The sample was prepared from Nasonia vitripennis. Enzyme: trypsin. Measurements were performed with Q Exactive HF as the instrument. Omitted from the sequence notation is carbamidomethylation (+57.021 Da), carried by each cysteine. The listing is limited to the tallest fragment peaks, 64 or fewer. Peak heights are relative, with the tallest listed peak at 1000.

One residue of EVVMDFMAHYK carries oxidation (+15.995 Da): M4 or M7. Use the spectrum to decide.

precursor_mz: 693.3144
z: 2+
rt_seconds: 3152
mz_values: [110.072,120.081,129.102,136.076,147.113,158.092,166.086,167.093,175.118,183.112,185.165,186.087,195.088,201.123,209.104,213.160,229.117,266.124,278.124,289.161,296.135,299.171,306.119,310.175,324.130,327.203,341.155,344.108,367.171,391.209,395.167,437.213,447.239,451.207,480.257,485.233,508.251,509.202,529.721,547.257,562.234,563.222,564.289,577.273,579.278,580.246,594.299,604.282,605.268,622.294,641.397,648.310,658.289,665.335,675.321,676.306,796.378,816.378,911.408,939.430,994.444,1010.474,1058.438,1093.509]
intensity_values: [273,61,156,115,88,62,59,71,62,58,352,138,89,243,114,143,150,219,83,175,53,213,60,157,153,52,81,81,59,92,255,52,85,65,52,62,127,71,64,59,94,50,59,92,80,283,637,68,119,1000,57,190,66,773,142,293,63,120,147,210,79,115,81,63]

M4 accounts for y6 at 796.378 and y7 at 911.408, which M7 cannot do. With the modification at M4, the peptide reads EVVM(ox)DFMAHYK.

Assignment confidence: confident, 98%
Annotation: 110.07 [Imm-H] | 201.12 [a2] | 310.18 [y2] | 129.10 [y1-H2O] | 229.12 [b2] | 911.41 [y7] | 136.08 [Imm-Y] | 147.11 [y1] | 447.24 [y3] | 1058.44 [y8] | 994.44 [y8-CH4SO] | 529.72 [y8 2+] | 796.38 [y6] | 1093.51 [y9-CH4SO] | 120.08 [Imm-F]